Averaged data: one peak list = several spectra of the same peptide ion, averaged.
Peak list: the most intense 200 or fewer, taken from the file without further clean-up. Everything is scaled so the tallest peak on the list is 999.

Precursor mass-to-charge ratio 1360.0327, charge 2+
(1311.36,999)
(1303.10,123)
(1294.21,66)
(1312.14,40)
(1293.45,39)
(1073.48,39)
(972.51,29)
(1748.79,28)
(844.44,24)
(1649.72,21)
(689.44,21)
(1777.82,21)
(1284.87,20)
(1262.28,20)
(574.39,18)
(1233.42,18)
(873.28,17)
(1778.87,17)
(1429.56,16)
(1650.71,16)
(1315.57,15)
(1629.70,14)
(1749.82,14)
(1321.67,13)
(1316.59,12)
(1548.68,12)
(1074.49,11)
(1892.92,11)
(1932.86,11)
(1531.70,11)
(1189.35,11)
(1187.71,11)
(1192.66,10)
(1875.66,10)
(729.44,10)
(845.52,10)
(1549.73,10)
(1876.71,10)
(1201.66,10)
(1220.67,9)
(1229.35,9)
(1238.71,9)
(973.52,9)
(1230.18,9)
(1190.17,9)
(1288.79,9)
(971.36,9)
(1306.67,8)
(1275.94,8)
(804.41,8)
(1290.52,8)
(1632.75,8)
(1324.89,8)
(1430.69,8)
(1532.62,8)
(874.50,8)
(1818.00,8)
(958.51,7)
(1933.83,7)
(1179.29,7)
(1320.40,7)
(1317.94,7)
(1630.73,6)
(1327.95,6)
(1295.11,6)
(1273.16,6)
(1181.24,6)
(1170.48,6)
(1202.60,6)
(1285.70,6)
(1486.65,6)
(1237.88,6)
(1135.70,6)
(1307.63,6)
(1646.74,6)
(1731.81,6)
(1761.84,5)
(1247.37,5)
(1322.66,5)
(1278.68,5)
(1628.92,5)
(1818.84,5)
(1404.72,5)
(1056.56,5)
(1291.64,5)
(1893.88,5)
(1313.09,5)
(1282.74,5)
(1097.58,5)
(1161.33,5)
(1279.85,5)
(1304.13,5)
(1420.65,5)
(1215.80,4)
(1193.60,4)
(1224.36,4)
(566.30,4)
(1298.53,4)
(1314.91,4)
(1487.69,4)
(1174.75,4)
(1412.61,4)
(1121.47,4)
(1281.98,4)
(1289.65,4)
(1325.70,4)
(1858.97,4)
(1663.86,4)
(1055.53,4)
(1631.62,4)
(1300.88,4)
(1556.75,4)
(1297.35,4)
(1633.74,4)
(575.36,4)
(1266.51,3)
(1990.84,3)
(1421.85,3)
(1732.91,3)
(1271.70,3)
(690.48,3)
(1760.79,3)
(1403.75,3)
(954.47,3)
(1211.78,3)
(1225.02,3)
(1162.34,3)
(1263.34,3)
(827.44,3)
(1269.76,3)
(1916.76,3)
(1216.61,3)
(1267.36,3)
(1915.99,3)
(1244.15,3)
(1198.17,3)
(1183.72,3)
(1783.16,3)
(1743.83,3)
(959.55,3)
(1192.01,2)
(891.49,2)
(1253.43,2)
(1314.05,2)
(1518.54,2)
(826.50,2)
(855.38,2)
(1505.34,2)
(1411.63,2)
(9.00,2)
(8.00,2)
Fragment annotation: y5 = 689.44, y5 isotope = 690.48, b8 = 844.44, b8 isotope = 845.52, y8-98 = 972.51, y8-98 isotope = 973.52, b10 = 1073.48, b10 isotope = 1074.49, parent-98^2 = 1311.36, y12-98 = 1420.65, y13-98 = 1548.68, y13-98 isotope = 1549.73, b15 = 1649.72, b15 isotope = 1650.71, b16 = 1748.79, b16 isotope = 1749.82, y15-98 = 1777.82, y15-98 isotope = 1778.87, b18-98 = 1932.86, b18-98 isotope = 1933.83
Sequences that fit:
* VGSHNAYDNDQNNGYVS(+79.97)DDYYTK - 95%
Molecular formula: C112H156N31O47P | Bonds covered: 5 of 22

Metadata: The biological source of the sample is Plasmodium falciparum. Fragmentation type: CID. MS2 resolution: low (0.5 m/z tolerance).